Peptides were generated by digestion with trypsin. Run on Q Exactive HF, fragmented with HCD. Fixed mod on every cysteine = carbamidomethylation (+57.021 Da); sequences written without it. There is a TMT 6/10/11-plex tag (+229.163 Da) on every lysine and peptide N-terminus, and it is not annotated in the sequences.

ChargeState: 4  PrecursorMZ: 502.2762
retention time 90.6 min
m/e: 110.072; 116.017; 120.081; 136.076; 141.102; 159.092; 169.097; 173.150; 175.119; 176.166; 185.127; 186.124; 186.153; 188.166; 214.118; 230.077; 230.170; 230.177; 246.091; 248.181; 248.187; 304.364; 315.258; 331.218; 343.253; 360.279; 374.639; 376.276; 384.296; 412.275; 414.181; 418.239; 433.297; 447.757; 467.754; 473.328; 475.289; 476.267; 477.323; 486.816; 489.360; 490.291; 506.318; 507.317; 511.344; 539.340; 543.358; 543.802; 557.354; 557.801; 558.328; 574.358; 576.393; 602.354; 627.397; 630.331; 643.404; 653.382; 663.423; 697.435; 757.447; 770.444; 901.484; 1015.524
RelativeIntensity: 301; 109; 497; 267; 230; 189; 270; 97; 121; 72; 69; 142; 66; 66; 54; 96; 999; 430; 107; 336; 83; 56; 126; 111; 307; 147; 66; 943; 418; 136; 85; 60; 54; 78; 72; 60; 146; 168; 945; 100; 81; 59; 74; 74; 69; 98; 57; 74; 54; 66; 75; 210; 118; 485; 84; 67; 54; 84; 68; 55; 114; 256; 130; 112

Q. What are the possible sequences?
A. LCVPAMNVNDSVTK, 99%

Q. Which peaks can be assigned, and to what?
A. 376.276 [y1+]; 477.323 [y2+]; 576.393 [y3+]; 663.423 [y4+]; 343.253 [b1+]; 602.354 [b3+]; 770.444 [b5+]; 901.484 [b6+]; 1015.524 [b7+]; 315.258 [a1+]; 475.289 [a2+]; 574.358 [a3+]; 414.181 [internal PAMN]; 230.170 [intact tag]

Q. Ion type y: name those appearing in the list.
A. y1, y2, y3 and y4.